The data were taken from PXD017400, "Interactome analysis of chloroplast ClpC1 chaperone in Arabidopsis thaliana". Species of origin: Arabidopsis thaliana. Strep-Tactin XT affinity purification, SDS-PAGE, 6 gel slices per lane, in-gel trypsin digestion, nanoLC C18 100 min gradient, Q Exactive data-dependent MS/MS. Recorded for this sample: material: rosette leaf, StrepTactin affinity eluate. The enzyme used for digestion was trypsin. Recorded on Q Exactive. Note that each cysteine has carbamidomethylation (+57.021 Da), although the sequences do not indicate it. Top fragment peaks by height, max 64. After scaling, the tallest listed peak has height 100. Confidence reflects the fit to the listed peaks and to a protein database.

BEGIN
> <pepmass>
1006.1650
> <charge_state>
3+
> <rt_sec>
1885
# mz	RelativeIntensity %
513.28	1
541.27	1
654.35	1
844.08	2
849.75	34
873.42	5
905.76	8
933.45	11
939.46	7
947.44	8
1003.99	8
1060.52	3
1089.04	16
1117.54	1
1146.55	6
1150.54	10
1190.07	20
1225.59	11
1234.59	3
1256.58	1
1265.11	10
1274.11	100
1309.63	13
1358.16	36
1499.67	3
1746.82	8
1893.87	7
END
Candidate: unidentified
Observed mass: 3015.473 Da